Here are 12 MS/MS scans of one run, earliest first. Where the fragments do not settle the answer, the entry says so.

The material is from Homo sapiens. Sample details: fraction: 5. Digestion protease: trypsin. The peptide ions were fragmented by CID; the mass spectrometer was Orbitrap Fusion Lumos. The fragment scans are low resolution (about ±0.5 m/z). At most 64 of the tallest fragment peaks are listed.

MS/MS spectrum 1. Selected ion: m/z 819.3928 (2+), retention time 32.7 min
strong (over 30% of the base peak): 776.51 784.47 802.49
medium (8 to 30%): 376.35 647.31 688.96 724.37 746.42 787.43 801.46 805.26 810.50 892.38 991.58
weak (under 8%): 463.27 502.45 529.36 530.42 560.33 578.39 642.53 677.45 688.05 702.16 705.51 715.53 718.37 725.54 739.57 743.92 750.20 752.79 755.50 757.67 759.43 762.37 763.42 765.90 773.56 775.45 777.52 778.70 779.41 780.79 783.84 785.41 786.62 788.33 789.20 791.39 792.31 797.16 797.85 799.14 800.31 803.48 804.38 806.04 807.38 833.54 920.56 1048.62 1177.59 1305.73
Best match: [TMT6plex]-ASATSVSSAGEQAAGD
Estimated confidence: 0.90
Lower-ranked matches: none in contention
Ion assignments: 718.37 -> y_8; 805.26 -> y_9; 892.38 -> y_10; 560.33 -> b_4; 746.42 -> b_6; 833.54 -> b_7; 920.56 -> b_8; 1048.62 -> b_10; 1177.59 -> b_11; 1305.73 -> b_12; 787.43 -> y_9-H2O; 647.31 -> y_7 or b_5; 991.58 -> b_9 or y_11; 810.50 -> parent-H2O 2+

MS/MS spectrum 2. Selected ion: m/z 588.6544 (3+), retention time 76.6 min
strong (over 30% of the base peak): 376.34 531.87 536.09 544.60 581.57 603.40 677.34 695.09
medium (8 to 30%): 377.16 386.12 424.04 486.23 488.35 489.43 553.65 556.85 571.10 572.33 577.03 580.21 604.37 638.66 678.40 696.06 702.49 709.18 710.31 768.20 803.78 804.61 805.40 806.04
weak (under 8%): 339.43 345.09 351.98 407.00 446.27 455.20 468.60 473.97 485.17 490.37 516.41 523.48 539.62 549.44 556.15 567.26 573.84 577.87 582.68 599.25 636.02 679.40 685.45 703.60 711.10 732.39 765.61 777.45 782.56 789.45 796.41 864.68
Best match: [TMT6plex]-N[Deamidated]NAFPC[Carbamidomethyl]QVNIK[TMT6plex]
Estimated confidence: 0.75
Lower-ranked matches: [TMT6plex]-NN[Deamidated]AFPC[Carbamidomethyl]QVNIK[TMT6plex] 0.20
Ion assignments for the leading candidate: 376.34 -> y_1; 489.43 -> y_2; 603.40 -> y_3; 702.49 -> y_4; 544.60 -> y_7 2+; 710.31 -> y_10 2+; 677.34 -> b_4; 531.87 -> b_7 2+; 581.57 -> b_8 2+; 638.66 -> b_9 2+; 695.09 -> b_10 2+; 685.45 -> y_4-NH3; 377.16 -> y_1 iso1; 490.37 -> y_2 iso1; 604.37 -> y_3 iso1; 678.40 -> b_4 iso1; 703.60 -> y_4 iso1

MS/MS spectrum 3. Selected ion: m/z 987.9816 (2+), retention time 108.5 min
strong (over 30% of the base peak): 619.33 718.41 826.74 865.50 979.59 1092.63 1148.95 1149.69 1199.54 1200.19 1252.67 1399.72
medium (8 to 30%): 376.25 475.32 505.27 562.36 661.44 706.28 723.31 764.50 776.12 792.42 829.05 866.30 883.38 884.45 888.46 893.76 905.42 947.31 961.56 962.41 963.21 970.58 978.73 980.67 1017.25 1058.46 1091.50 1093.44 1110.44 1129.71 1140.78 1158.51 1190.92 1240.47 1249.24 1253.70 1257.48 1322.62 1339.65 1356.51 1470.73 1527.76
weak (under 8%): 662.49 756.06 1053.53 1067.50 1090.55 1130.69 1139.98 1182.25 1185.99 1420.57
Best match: NGFEQFC[Carbamidomethyl]INFVNEK[TMT6plex]
Estimated confidence: 0.99
Lower-ranked matches: none in contention
Ion assignments: 376.25 -> y_1; 505.27 -> y_2; 619.33 -> y_3; 718.41 -> y_4; 865.50 -> y_5; 1092.63 -> y_7; 1252.67 -> y_8; 1399.72 -> y_9; 1527.76 -> y_10; 764.50 -> y_10 2+; 829.05 -> y_11 2+; 723.31 -> b_6; 883.38 -> b_7; 1110.44 -> b_9; 1257.48 -> b_10; 1356.51 -> b_11; 1470.73 -> b_12; 961.56 -> y_6-H2O; 706.28 -> b_6-NH3; 1240.47 -> b_10-NH3; 1339.65 -> b_11-NH3; 1253.70 -> y_8 iso1

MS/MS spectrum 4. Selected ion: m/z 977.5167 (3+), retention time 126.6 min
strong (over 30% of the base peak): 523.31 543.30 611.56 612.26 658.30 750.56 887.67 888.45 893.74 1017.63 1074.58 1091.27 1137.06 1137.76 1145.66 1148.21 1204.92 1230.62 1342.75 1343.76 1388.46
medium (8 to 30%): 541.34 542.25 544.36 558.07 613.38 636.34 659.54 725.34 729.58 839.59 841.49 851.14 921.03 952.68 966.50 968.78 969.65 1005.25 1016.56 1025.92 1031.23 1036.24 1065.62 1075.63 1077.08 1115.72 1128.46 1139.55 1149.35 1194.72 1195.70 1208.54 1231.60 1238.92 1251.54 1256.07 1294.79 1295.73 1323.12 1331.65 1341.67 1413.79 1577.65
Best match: [TMT6plex]-LSIDAMDVAGEQQLDVEHNLFK[TMT6plex]
Estimated confidence: 0.99
Lower-ranked matches: none in contention
Ion assignments: 523.31 -> y_2; 636.34 -> y_3; 750.56 -> y_4; 887.67 -> y_5; 1016.56 -> y_6; 1115.72 -> y_7; 1230.62 -> y_8; 1343.76 -> y_9; 893.74 -> y_13 2+; 1036.24 -> y_16 2+; 1137.06 -> y_18 2+; 1194.72 -> y_19 2+; 1251.54 -> y_20 2+; 1294.79 -> y_21 2+; 543.30 -> b_3; 658.30 -> b_4; 729.58 -> b_5; 1074.58 -> b_8; 1145.66 -> b_9; 1331.65 -> b_11; 851.14 -> b_14 2+; 1091.27 -> b_18 2+; 1148.21 -> b_19 2+; 1204.92 -> b_20 2+; 1139.55 -> b_19-NH3 2+ or b_19-H2O 2+; 1075.63 -> b_8 iso1; 1231.60 -> y_8 iso1

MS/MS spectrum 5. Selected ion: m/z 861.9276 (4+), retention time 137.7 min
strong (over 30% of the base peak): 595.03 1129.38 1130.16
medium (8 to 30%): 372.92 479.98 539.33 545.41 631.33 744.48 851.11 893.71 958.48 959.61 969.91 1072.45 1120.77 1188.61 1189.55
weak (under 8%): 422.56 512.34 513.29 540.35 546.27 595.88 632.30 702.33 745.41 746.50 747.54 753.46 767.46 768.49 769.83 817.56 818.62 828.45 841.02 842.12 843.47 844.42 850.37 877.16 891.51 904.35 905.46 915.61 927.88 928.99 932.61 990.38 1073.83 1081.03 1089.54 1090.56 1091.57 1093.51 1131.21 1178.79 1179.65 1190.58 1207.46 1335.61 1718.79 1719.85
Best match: [TMT6plex]-SGDAAIVDMVPGK[TMT6plex]PMC[Trioxidation]VESFSDYPPLGR
Estimated confidence: 0.30
Lower-ranked matches: none in contention
Ion assignments: 539.33 -> y_5; 702.33 -> y_6; 817.56 -> y_7; 904.35 -> y_8; 1129.38 -> y_18 2+; 1178.79 -> y_19 2+; 631.33 -> b_5; 744.48 -> b_6; 372.92 -> b_6 2+; 843.47 -> b_7; 958.48 -> b_8; 479.98 -> b_8 2+; 545.41 -> b_9 2+; 1188.61 -> b_10; 595.03 -> b_10 2+; 1189.55 -> b_19-NH3 2+; 540.35 -> y_5 iso1; 632.30 -> b_5 iso1; 818.62 -> y_7 iso1; 959.61 -> b_8 iso1

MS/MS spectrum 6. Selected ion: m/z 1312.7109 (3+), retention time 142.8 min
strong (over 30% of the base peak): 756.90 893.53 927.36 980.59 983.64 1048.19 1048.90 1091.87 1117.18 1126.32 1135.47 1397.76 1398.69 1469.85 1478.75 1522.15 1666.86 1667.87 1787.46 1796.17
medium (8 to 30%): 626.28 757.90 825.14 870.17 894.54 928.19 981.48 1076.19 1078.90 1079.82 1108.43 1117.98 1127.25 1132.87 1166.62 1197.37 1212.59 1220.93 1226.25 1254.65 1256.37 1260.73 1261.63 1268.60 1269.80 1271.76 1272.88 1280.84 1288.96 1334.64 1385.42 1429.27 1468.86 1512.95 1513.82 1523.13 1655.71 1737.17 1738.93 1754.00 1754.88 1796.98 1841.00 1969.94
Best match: [TMT6plex]-NN[Deamidated]K[TMT6plex]EPIIEDILNLESSPTASGSSVSPGLYSK[TMT6plex] via the M+1 peak
Estimated confidence: 0.60
Lower-ranked matches: [TMT6plex]-N[Deamidated]NK[TMT6plex]EPIIEDILNLESSPTASGSSVSPGLYSK[TMT6plex] via the M+1 peak 0.20; [TMT6plex]-NNK[TMT6plex]EPIIEDILN[Deamidated]LESSPTASGSSVSPGLYSK[TMT6plex] via the M+1 peak 0.05
Ion assignments for the leading candidate: 626.28 -> y_3; 893.53 -> y_6; 980.59 -> y_7; 1166.62 -> y_9; 1468.86 -> y_13; 1666.86 -> y_15; 1754.00 -> y_16; 1841.00 -> y_17; 1969.94 -> y_18; 1212.59 -> y_22 2+; 1334.64 -> y_24 2+; 1796.17 -> y_30 2+; 756.90 -> b_9 2+; 870.17 -> b_11 2+; 927.36 -> b_12 2+; 983.64 -> b_13 2+; 1048.19 -> b_14 2+; 1091.87 -> b_15 2+; 1135.47 -> b_16 2+; 1385.42 -> b_22 2+; 1478.75 -> b_24 2+; 1522.15 -> b_25 2+; 1655.71 -> b_28 2+; 1737.17 -> b_29 2+; 825.14 -> y_15-H2O 2+; 1126.32 -> b_16-H2O 2+; 1260.73 -> b_19-H2O 2+ or y_23-H2O 2+; 1269.80 -> y_23 2+ or b_19 2+; 1397.76 -> y_12 or b_8; 1512.95 -> b_25-H2O 2+ or b_9; 1738.93 -> b_11 or y_29 2+; 894.54 -> y_6 iso1; 981.48 -> y_7 iso1; 1667.87 -> y_15 iso1; 1754.88 -> y_16 iso1

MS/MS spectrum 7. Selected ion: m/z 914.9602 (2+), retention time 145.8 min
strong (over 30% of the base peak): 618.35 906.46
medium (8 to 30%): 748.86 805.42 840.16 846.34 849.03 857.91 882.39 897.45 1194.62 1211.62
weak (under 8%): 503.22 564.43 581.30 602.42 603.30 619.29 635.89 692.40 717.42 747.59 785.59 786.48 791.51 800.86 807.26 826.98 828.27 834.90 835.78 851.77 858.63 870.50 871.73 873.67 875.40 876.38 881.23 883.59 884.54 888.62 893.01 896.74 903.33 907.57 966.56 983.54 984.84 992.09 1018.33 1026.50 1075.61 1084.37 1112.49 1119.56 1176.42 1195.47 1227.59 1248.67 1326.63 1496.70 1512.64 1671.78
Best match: unidentified

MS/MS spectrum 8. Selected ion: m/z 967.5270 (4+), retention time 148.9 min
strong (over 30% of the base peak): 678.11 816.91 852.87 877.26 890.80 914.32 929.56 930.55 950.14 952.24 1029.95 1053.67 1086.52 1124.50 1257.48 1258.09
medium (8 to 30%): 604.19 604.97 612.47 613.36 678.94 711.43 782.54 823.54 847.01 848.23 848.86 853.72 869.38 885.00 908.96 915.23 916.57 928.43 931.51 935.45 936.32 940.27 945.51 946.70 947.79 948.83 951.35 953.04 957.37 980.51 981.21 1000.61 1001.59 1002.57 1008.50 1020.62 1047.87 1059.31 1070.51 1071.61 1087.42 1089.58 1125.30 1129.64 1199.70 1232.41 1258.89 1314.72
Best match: [TMT6plex]-VIGTLEEVHM[Oxidation]PQN[Deamidated]GINHPGITALAQAFAVNPLLR
Estimated confidence: 0.40
Lower-ranked matches: [TMT6plex]-VIGTLEEVHM[Oxidation]PQNGIN[Deamidated]HPGITALAQAFAVNPLLR 0.20; [TMT6plex]-VIGTLEEVHM[Oxidation]PQNGINHPGITALAQAFAVNPLLR via the M+1 peak 0.15; [TMT6plex]-VIGTLEEVHM[Oxidation]PQNGINHPGITALAQ[Deamidated]AFAVNPLLR 0.10
Ion assignments for the leading candidate: 612.47 -> y_5; 711.43 -> y_6; 782.54 -> y_7; 929.56 -> y_8; 1000.61 -> y_9; 1199.70 -> y_11; 1257.48 -> y_24 2+; 1070.51 -> b_8; 678.11 -> b_10 2+; 848.23 -> b_13 2+

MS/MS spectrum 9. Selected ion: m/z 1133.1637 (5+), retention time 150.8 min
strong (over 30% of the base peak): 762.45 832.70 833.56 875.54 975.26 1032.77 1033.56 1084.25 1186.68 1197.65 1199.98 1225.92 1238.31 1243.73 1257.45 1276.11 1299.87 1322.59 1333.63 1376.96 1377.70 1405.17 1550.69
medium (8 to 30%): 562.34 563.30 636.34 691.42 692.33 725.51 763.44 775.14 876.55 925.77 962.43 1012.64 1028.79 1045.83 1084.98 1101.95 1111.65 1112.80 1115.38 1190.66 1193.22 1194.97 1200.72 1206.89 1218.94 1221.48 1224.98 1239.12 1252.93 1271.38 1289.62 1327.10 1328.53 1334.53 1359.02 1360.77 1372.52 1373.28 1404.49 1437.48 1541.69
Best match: [TMT6plex]-QYDEALNK[TMT6plex]QDWVDGEPTEAEK[TMT6plex]DFWELASLDC[Carbamidomethyl]YNHLAEWK[TMT6plex] via the M+2 peak
Estimated confidence: 0.95
Lower-ranked matches: none in contention
Ion assignments: 562.34 -> y_2; 691.42 -> y_3; 762.45 -> y_4; 875.54 -> y_5; 1012.64 -> y_6; 1289.62 -> y_8; 725.51 -> y_9 2+; 1028.79 -> y_21 3+; 1199.98 -> y_26 3+; 636.34 -> b_3; 775.14 -> b_9 2+; 832.70 -> b_10 2+; 925.77 -> b_11 2+; 1032.77 -> b_13 2+; 1045.83 -> b_21 3+; 1084.25 -> b_22 3+; 1328.53 -> b_28 3+; 1404.49 -> b_30 3+; 975.26 -> b_12 2+ or y_14 2+; 1238.31 -> y_27 3+ or b_25 3+; 692.33 -> y_3 iso1; 763.44 -> y_4 iso1; 876.55 -> y_5 iso1

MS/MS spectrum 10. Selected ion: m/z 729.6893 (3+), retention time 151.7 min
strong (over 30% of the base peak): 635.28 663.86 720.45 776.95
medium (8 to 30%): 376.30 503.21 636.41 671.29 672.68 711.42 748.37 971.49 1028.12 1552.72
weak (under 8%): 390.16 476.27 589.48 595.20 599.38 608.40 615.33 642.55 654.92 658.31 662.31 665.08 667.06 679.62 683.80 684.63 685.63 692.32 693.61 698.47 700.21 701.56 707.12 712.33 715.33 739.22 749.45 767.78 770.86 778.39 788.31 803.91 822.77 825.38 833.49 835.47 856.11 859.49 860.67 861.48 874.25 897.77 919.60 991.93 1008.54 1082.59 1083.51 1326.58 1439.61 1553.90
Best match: [TMT6plex]-VFIMDSC[Carbamidomethyl]DELIPEYLN
Estimated confidence: 0.99
Lower-ranked matches: none in contention
Ion assignments: 635.28 -> y_5; 748.37 -> y_6; 861.48 -> y_7; 476.27 -> b_2; 589.48 -> b_3; 835.47 -> b_5; 1082.59 -> b_7; 599.38 -> b_8 2+; 1326.58 -> b_9; 663.86 -> b_9 2+; 1439.61 -> b_10; 1552.72 -> b_11; 776.95 -> b_11 2+; 825.38 -> b_12 2+; 971.49 -> b_14 2+; 1028.12 -> b_15 2+; 711.42 -> b_10-H2O 2+; 720.45 -> b_4 or b_10 2+; 636.41 -> y_5 iso1; 749.45 -> y_6 iso1; 1553.90 -> b_11 iso1

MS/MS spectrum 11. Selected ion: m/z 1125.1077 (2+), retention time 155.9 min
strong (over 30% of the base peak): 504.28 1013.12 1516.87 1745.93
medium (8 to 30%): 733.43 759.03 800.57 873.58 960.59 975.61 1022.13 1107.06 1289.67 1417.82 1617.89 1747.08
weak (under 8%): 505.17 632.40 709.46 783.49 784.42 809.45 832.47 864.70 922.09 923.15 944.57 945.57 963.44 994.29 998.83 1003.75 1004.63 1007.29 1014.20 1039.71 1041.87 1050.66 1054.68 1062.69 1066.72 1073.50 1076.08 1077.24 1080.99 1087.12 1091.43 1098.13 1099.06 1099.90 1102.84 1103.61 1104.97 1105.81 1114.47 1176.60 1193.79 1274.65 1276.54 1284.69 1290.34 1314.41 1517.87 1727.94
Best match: [TMT6plex]-LLDFGSLSNLQVTQPTVGM
Estimated confidence: 0.90
Lower-ranked matches: none in contention
Ion assignments: 504.28 -> y_5; 632.40 -> y_6; 733.43 -> y_7; 832.47 -> y_8; 960.59 -> y_9; 1073.50 -> y_10; 1274.65 -> y_12; 975.61 -> b_7; 1062.69 -> b_8; 1176.60 -> b_9; 1289.67 -> b_10; 1417.82 -> b_11; 1516.87 -> b_12; 1617.89 -> b_13; 1745.93 -> b_14; 1727.94 -> b_14-H2O; 505.17 -> y_5 iso1; 1517.87 -> b_12 iso1; 1747.08 -> b_14 iso1

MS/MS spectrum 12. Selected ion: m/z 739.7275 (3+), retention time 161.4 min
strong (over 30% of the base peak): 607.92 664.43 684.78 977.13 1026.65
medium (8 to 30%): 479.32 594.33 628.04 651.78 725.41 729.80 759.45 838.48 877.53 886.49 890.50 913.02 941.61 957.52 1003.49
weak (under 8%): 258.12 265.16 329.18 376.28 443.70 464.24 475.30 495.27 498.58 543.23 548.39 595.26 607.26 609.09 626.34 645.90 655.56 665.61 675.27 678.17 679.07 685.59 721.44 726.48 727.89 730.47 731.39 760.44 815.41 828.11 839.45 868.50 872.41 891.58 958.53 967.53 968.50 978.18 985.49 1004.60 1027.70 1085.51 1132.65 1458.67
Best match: [TMT6plex]-ILDDEAAQELMPVVAGAVF
Estimated confidence: 0.90
Lower-ranked matches: none in contention
Ion assignments: 265.16 -> y_2; 464.24 -> y_5; 759.45 -> y_8; 890.50 -> y_9; 1003.49 -> y_10; 1132.65 -> y_11; 815.41 -> b_5; 886.49 -> b_6; 957.52 -> b_7; 479.32 -> b_7 2+; 1085.51 -> b_8; 607.92 -> b_9 2+; 664.43 -> b_10 2+; 1458.67 -> b_11; 729.80 -> b_11 2+; 828.11 -> b_13 2+; 877.53 -> b_14 2+; 913.02 -> b_15 2+; 941.61 -> b_16 2+; 977.13 -> b_17 2+; 1026.65 -> b_18 2+; 760.44 -> y_8 iso1; 891.58 -> y_9 iso1; 958.53 -> b_7 iso1; 1004.60 -> y_10 iso1